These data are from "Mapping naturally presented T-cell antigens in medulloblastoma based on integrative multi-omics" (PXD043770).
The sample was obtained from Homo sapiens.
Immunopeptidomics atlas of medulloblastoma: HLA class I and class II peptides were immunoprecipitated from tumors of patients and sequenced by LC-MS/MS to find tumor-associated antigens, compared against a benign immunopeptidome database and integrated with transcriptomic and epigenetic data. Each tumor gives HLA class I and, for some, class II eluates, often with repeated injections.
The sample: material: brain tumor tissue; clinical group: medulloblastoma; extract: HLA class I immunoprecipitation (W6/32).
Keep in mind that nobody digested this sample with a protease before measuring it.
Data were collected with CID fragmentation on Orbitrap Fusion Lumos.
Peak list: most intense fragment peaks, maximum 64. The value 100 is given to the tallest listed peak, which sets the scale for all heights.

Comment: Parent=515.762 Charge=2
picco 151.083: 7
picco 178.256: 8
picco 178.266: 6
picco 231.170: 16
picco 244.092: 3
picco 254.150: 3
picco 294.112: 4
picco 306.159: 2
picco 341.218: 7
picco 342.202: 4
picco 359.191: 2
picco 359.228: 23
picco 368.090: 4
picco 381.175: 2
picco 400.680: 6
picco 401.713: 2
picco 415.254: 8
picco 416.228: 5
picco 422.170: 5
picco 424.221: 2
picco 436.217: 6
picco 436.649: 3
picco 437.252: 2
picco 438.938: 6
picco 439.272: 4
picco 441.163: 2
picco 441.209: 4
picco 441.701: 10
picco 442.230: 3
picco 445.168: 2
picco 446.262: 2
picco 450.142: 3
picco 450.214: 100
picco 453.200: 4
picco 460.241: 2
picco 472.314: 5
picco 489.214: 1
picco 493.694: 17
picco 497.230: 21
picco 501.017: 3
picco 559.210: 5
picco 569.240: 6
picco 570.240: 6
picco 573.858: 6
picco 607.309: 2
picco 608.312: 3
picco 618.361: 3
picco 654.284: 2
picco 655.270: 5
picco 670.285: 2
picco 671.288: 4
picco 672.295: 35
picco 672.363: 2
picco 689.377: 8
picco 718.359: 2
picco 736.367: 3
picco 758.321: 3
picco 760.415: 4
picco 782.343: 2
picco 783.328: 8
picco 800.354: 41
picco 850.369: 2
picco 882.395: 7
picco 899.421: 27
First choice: NENSNIQVL
Estimated confidence: 0.99
Formula: C42H71N13O17; Calculated mass: 1029.5091 Da; Bond coverage: 6 of 8; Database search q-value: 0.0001; Source protein: Pre-mRNA 3'-end-processing factor FIP1 (FIP1L1, Q6UN15); Position in protein: 333-341; Organism: Homo sapiens
Peak identities: 231.170 -> y2 | 244.092 -> b2 | 341.218 -> y3-H2O | 342.202 -> y3-NH3 | 359.228 -> y3 | 445.168 -> b4 | 472.314 -> y4 | 559.210 -> b5 | 654.284 -> b6-H2O | 655.270 -> b6-NH3 | 672.295 -> b6 | 782.343 -> b7-H2O | 783.328 -> b7-NH3 | 800.354 -> b7 | 882.395 -> b8-NH3 | 899.421 -> b8
Looks chimeric with: ASLSTFQQM(ox), 2+, precursor 514.74. Ions: 294.112 -> y2 | 359.191 -> b4 | 422.170 -> y3 | 460.241 -> b5 | 569.240 -> y4 | 607.309 -> b6 | 670.285 -> y5